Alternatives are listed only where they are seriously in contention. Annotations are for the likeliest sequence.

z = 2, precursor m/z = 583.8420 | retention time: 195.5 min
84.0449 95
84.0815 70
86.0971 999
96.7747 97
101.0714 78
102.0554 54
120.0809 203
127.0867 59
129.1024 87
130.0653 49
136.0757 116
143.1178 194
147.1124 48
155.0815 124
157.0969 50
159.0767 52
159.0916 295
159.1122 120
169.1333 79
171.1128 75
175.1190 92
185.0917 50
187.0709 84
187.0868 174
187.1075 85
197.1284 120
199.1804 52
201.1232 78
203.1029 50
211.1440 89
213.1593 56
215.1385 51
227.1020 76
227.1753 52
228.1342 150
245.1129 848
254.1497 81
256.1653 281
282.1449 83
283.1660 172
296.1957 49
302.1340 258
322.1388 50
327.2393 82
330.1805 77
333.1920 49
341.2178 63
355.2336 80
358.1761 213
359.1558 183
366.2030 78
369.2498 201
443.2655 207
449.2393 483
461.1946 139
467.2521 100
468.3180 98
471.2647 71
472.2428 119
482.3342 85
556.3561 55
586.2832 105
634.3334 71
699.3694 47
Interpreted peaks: [(245.11, "y(2) +PE"), (302.13, "y(3) +G"), (359.16, "y(4) +G"), (472.24, "y(5) +L"), (586.28, "y(6) +N"), (699.37, "y(7) +L"), (157.10, "b(2) +VG"), (256.17, "b(3) +V"), (355.23, "b(4) +V"), (468.32, "b(5) +L"), (227.10, "y(2)-H2O"), (129.10, "a(2)"), (327.24, "a(4)"), (228.13, "internal LGG"), (341.22, "internal LLN"), (369.25, "internal GVVL"), (84.04, "E-H2O immonium"), (86.10, "L/I immonium"), (102.06, "E immonium")]
Interpretation: VGVVLLNLGGPE
Reliability: almost certain
Mods: none
Precursor mass error: -1.1 ppm
Share of listed intensity explained: 45%
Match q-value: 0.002
Residues the ladder does not order: V1-G2, P11-E12

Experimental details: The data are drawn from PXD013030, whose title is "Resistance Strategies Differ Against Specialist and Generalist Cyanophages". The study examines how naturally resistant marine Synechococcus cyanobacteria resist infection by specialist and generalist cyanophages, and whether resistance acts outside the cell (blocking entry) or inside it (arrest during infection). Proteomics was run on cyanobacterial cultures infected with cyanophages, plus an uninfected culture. Recorded for this sample: organism: Synechococcus; treatment: cyanophage infection. Proteolytic enzyme: trypsin. MS/MS on Q Exactive, fragmentation by HCD.